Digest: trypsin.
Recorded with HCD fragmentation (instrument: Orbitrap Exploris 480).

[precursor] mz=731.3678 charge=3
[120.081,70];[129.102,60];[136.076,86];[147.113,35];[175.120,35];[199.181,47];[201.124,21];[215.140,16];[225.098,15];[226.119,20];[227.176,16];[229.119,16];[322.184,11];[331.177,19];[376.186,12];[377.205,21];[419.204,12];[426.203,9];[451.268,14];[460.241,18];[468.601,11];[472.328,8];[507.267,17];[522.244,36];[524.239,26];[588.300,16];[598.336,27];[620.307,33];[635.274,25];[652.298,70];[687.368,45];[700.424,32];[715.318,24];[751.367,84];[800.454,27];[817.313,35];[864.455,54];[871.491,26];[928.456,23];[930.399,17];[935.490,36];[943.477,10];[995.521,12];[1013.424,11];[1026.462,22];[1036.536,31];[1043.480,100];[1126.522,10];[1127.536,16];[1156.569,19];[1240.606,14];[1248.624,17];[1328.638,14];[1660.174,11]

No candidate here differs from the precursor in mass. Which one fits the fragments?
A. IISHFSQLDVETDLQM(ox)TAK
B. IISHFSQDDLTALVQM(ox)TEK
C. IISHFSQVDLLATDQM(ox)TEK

IISHFSQDDLTALVQM(ox)TEK, listed as B. Matches among the b and y ions: 4 for A, 16 for B and 7 for C.

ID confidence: near certain, 99%
Labelled peaks:
mz,ion
147.113,y_1
377.205,y_3
524.239,y_4
652.298,y_5
751.367,y_6
376.186,y_6++
864.455,y_7
935.490,y_8
1036.536,y_9
227.176,b_2
451.268,b_4
598.336,b_5
928.456,b_8
1043.480,b_9
522.244,b_9++
1156.569,b_10
129.102,y_1-H2O
460.241,y_4-CH4SO
588.300,y_5-CH4SO
635.274,y_5-NH3
687.368,y_6-CH4SO
800.454,y_7-CH4SO
871.491,y_8-CH4SO
1026.462,b_9-NH3
620.307,b_11-H2O++
199.181,a_2
201.124,int(IS)
215.140,int(LT)
225.098,int(SH)
229.119,int(DL)
120.081,imm F